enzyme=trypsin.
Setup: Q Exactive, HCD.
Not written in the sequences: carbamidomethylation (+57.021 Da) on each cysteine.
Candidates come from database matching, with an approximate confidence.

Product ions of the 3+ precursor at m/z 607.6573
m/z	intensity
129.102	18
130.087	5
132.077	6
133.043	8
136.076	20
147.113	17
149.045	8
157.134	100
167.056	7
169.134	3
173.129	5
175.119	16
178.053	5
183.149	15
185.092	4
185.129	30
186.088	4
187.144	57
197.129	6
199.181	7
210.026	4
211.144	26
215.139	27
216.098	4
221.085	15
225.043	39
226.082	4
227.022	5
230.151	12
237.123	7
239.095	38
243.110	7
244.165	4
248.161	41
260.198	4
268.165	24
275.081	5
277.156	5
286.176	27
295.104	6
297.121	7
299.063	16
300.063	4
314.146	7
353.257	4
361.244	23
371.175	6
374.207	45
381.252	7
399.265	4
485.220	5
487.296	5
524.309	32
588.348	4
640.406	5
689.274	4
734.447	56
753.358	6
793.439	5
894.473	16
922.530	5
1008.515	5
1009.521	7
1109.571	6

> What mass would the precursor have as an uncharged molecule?
That works out to 1819.950 Da: (m/z − 1.00728) × 3.

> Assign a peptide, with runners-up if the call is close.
{"AITIANQTNCPLYITK": "99%"}

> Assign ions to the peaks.
y1 (147.113); y2 (248.161); y3 (361.244); y4 (524.309); y6 (734.447); y7 (894.473); y8 (1008.515); y9 (1109.571); b2 (185.129); b3 (286.176); b4 (399.265); y1-18 (129.102); y1-17 (130.087); y2-18 (230.151); b3-18 (268.165); b4-18 (381.252); a2 (157.134); int. PL-28 (183.149); int. AN (186.088); int. IT-28 (187.144); int. IT-18 (197.129); int. PL (211.144); int. IT (215.139); int. TN (216.098); int. NQ (243.110); int. NC (275.081); int. LY (277.156); int. ANQ (314.146); int. CPL (371.175); int. PLY (374.207); int. NCPL (485.220); C(cam) immonium (133.043); Y immonium (136.076)

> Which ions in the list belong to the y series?
y1, y2, y3, y4, y6, y7, y8 and y9.

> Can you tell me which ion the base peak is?
The peak at m/z 157.134 is the ion a2, which here means the first 2 residues (AI), charge 1+, minus CO.

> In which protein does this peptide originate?
Dihydropyrimidinase-related protein 2 (DPYSL2, Q16555), residues 239 to 254.